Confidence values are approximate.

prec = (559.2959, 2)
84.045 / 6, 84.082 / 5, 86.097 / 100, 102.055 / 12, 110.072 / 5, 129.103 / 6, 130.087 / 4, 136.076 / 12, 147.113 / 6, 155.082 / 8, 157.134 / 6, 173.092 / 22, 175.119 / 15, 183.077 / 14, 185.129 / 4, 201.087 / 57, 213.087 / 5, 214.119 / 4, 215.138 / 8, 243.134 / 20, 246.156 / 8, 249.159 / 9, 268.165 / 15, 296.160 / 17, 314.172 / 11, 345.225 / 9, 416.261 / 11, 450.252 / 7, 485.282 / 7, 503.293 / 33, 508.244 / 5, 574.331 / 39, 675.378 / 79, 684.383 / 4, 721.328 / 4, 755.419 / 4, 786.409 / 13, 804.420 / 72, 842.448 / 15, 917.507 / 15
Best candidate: EAIETASAVAR (firm)
Mods: none; Monoisotopic mass: 1116.5775 Da; Error: -0.2 ppm; From protein: Band 7 protein (Pden_4673, A1BB40); Species: Paracoccus denitrificans; Neutral mass: 1116.577 Da
Matched peaks:
84.05,imm E-H2O
86.10,imm L/I
102.06,a1
157.13,int AI-CO
173.09,a2
175.12,y1
183.08,b2-H2O
185.13,int AI
201.09,b2
215.14,int IE-CO
243.13,int IE
246.16,y2
296.16,b3-H2O
314.17,b3
345.23,y3
416.26,y4
450.25,y9-H2O(2+)
485.28,y5-H2O
503.29,y5
574.33,y6
675.38,y7
786.41,y8-H2O
804.42,y8
917.51,y9

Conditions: Species of origin: Paracoccus denitrificans SD1. Experimental condition: material: cells. Enzyme: trypsin. Instrument: Orbitrap Exploris 480; fragmentation: HCD.